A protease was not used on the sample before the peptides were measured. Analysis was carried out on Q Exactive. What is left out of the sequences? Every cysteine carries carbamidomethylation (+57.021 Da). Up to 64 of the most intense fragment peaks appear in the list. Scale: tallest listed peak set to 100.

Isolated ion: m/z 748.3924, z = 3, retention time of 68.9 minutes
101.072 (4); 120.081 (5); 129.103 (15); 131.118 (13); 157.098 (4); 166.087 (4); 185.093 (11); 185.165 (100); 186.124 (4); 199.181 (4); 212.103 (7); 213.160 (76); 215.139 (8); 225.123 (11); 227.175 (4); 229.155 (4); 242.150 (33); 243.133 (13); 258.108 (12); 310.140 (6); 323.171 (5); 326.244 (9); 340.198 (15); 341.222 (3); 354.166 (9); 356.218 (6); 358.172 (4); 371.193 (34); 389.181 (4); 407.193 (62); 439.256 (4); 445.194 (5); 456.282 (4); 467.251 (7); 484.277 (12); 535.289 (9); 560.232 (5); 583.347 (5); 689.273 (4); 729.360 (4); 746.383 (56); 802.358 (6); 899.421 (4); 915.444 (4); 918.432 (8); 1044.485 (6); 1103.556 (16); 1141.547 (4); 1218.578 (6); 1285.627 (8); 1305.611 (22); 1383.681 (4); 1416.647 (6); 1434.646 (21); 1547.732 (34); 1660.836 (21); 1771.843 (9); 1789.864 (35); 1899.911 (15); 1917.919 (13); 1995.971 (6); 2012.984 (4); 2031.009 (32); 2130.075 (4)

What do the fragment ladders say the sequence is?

The precursor ion (m/z 748.3924, charge 3+) has a neutral mass of 2242.155 Da.

y series | from C-terminus | start H2O + H+ (19.018):
y1 166.087: +147.069 = F
y3 310.140: +144.053 = a gap, perhaps G + S
y4 407.193: +97.053 = P
y5 535.289: +128.096 = K
y7 746.383: +211.094 = a gap, perhaps N + P
y9 918.432: +172.049 = a gap, perhaps D + G
y11 1103.556: +185.124 = a gap, perhaps G + K
y12 1218.578: +115.022 = D
y13 1305.611: +87.033 = S
y14 1434.646: +129.035 = E
y15 1547.732: +113.086 = L/I
y17 1789.864: +242.132 = a gap, perhaps E + L/I, or K + N
y18 1917.919: +128.055 = Q
y19 2031.009: +113.090 = L/I
y20 2130.075: +99.066 = V
From the end of the y ladder to the whole peptide (MH+): 113.09 = L/I

b series read N-terminus first; origin at a proton (1.007):
b2 213.160: +212.153 = a gap, perhaps L/I + V
b3 326.244: +113.084 = L/I
b5 583.347: +257.103 = a gap, perhaps A + W, or C(+57.02) + P, or E + Q

Joining the ladders at b 583.347 and y 1789.864: 129.04 = E
Joining the ladders at b 583.347 and y 1547.732: 113.09 = L/I

Sequence with mass gaps: LVLQELLESD<gap 185.124><gap 172.049><gap 211.094>KP<gap 144.053>F. L is written for L/I.

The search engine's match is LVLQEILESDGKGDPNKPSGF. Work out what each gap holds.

185.124 Da is GK, whose residues add up to 185.116.
172.049 Da is GD, whose residues add up to 172.048.
211.094 Da is PN, whose residues add up to 211.096.
144.053 Da is SG, whose residues add up to 144.053.
Total: 2242.148 Da calculated, 2242.155 Da from the precursor.

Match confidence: 99%
Assignments: 101.072 (Imm-Q); 120.081 (Imm-F); 157.098 (int PS-CO); 166.087 (y1); 185.093 (int PS); 185.165 (a2); 186.124 (int GK); 199.181 (int IL-CO); 212.103 (int PN); 213.160 (b2); 215.139 (int EI-CO); 225.123 (int EI-H2O); 227.175 (int IL); 242.150 (int LQ); 243.133 (int EI); 258.108 (int QE); 310.140 (y3); 326.244 (b3); 340.198 (int PNK); 341.222 (int VLQ); 356.218 (int EIL); 358.172 (int DGKG); 371.193 (int LQE); 389.181 (y4-H2O); 407.193 (y4); 445.194 (int LESD); 484.277 (int LQEI); 535.289 (y5); 583.347 (b5); 729.360 (y7-NH3); 746.383 (y7); 918.432 (y9); 1103.556 (y11); 1218.578 (y12); 1305.611 (y13); 1416.647 (y14-H2O); 1434.646 (y14); 1547.732 (y15); 1771.843 (y17-H2O); 1789.864 (y17); 1899.911 (y18-H2O); 1917.919 (y18); 2012.984 (y19-H2O); 2031.009 (y19); 2130.075 (y20)